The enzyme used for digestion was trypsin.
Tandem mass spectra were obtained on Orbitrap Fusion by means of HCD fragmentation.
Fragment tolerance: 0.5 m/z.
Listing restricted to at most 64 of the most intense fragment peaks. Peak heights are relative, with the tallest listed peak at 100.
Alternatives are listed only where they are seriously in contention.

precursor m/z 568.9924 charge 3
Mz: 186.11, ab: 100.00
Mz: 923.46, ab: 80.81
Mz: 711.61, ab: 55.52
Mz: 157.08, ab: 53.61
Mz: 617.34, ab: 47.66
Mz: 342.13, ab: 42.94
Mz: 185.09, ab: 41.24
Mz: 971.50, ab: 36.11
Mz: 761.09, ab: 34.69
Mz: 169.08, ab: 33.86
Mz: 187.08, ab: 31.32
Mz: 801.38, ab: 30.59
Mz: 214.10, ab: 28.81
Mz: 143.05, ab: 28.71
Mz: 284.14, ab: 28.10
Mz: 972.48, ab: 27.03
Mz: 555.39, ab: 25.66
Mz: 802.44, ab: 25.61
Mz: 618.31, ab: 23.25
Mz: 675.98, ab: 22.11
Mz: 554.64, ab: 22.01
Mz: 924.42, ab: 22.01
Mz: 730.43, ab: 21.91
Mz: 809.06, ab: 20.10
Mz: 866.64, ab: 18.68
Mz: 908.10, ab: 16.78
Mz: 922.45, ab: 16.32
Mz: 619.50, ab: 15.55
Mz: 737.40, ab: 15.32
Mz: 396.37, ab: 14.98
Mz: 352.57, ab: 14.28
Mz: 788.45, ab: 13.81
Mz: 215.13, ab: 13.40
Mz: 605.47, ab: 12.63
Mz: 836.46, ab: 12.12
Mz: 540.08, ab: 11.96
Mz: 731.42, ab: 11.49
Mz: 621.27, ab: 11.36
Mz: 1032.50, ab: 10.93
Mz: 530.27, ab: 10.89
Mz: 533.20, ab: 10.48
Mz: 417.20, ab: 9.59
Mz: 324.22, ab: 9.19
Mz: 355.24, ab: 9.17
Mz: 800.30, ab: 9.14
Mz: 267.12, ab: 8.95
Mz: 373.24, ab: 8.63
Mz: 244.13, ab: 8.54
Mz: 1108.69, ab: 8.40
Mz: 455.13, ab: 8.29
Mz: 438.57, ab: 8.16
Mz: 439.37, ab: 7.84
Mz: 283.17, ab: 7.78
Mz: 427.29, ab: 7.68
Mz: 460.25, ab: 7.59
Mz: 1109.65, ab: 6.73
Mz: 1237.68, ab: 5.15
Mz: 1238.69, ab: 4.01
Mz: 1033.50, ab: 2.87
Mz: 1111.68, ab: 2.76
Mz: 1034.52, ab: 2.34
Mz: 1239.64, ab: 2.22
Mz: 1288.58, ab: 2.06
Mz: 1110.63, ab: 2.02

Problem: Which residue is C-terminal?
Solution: Arginine, symbol R.

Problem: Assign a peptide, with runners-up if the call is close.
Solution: SPVAIEHGLAISLLER
Probability: 99%
Next best: -

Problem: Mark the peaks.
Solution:
ion	m/z
a2 or y1-H2O	157.08
b2	185.09
b3	284.14
b4	355.24
b8^2	396.37
y3	417.20
y4	530.27
y15^3	540.08
y10^2	554.64
y5	617.34
y5+i	618.31
y12^2	675.98
y13^2	711.61
y6	730.43
y6+i	731.42
y14^2	761.09
y7	801.38
y9	971.50
y9+i	972.48
y10	1108.69
y10+i	1109.65
y11	1237.68
y11+i	1238.69
b13	1288.58

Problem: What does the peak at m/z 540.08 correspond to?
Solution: What appears at m/z 540.08 is y15^3, namely the last 15 residues (PVAIEHGLAISLLER), charge 3+.

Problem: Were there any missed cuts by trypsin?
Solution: No, none.

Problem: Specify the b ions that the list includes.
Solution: b2, b3, b4, b8 and b13.